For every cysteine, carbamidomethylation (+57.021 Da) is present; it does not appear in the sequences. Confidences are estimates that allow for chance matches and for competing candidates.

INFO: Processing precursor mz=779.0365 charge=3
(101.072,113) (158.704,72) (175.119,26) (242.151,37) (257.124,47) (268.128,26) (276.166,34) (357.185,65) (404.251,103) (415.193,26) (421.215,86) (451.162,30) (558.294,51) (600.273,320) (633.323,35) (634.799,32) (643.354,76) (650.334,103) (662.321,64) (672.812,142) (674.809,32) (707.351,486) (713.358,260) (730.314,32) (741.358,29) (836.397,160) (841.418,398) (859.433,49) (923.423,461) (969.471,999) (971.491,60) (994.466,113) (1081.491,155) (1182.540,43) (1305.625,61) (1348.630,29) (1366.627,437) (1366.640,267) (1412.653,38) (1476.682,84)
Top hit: REEGQLQQPSTSASEGGGLM[Oxidation]TR, 0.99
Error: +0.3 ppm
Intensity explained: 83%
Bonds covered: 14 of 21
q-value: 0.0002
Taxon: Homo sapiens
Measured neutral mass: 2334.088 Da
Peak annotations: 969.47 -> b8, 707.35 -> y7, 923.42 -> y9, 1366.63 -> y14, 841.42 -> b7, 600.27 -> b5, 713.36 -> b6, 836.40 -> y8, 1081.49 -> y11, 101.07 -> immonium Q, 994.47 -> y10, 650.33 -> y6, 421.22 -> b7^2, 1476.68 -> y15-H2O, 643.35 -> y7-CH4SO, 357.19 -> b6^2, 662.32 -> b12-H2O^2, 859.43 -> y9-CH4SO, 257.12 -> int. QQ, 1182.54 -> y12, 242.15 -> int. QL, 276.17 -> y2, 674.81 -> y14-H2O^2, 1348.63 -> y14-H2O, 741.36 -> b14-H2O^2, 415.19 -> b3, 175.12 -> y1

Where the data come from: The sample under study is from Homo sapiens. DSP-crosslinked HCT116 lysates; antibody pull-down on protein G magnetic beads, on-column trypsin digestion, C18 StageTips; 50 cm PepMap column, 140 min gradient, Q Exactive Plus, data-dependent top-10 HCD; MaxQuant/Andromeda peak lists. Conditions of this sample: strain: HCT116; material: cells; treatment: DSP crosslinking; extract: immunoprecipitation, on-bead tryptic digest. Proteolysis was carried out with trypsin. Measured on Q Exactive Plus. Charge deconvolution was applied to those fragments whose charge was readable.